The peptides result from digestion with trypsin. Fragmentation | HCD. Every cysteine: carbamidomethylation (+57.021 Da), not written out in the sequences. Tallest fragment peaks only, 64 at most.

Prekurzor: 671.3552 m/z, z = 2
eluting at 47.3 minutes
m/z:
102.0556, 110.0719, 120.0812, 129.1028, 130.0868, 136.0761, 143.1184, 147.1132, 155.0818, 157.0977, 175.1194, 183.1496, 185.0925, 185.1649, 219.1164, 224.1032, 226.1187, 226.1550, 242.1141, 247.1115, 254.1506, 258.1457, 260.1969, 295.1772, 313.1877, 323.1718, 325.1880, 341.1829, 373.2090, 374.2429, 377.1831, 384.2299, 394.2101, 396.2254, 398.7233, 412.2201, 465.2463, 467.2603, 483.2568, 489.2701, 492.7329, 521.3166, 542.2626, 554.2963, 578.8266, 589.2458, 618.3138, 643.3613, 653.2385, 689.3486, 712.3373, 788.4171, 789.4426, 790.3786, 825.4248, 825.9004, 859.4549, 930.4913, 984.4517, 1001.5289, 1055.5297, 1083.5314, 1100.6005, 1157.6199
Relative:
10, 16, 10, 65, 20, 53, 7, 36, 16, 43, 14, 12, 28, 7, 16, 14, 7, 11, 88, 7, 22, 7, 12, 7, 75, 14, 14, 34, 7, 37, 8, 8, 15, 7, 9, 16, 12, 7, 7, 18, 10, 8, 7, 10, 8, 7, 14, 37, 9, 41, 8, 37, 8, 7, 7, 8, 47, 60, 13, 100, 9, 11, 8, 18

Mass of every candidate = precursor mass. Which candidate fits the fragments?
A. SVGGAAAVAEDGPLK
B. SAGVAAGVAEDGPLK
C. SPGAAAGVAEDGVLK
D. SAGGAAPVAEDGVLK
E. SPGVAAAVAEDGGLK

SPGVAAAVAEDGGLK, choice E.

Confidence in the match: confident, 99%
Ions assigned: {"1001.53": "y11", "242.11": "b3", "313.19": "a4", "129.10": "y1-H2O", "930.49": "y10", "859.45": "y9", "157.10": "a2", "689.35": "y7", "788.42": "y8", "374.24": "y4", "147.11": "y1", "341.18": "b4", "185.09": "b2", "254.15": "internal PGV", "130.09": "y1-NH3", "489.27": "y5", "1157.62": "y13", "155.08": "internal PG", "412.22": "b5", "394.21": "b5-H2O", "618.31": "y6", "325.19": "internal PGVA", "323.17": "b4-H2O", "224.10": "b3-H2O", "260.20": "y2", "465.25": "b6-H2O", "102.06": "immonium E", "554.30": "b7", "1100.60": "y12", "396.23": "internal PGVAA", "483.26": "b6", "467.26": "internal PGVAAA"}